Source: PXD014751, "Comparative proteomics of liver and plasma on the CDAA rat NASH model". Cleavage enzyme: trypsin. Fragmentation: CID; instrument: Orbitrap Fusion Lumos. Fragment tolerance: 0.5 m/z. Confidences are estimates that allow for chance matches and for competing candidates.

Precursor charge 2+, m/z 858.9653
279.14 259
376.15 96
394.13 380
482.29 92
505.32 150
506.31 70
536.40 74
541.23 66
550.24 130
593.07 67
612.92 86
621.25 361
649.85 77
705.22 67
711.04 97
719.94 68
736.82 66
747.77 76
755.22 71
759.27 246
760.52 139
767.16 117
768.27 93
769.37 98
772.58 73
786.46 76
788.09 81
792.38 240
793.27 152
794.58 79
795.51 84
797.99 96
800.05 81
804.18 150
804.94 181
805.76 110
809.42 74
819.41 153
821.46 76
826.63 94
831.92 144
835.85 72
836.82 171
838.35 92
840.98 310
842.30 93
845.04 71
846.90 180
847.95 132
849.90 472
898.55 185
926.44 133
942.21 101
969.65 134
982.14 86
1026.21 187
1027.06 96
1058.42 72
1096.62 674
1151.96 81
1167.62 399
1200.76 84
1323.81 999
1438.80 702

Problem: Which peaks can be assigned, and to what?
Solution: 1323.81 -> b11; 1438.80 -> b12; 1096.62 -> b8; 849.90 -> prec-H2O++; 1167.62 -> b9; 394.13 -> y3; 621.25 -> y6; 279.14 -> y2; 898.55 -> b6; 819.41 -> y8; 550.24 -> y5; 769.37 -> b5; 376.15 -> y3-H2O

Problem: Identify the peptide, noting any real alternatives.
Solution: [+229.1629]-VVILDEPTAGVDPY (prob. 0.99)

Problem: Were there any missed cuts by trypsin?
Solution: There are none.

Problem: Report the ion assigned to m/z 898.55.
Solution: You are looking at b6 at m/z 898.55, which corresponds to the first 6 residues (VVILDE), charge 1+.

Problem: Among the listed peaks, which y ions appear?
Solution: y2, y3, y5, y6 and y8.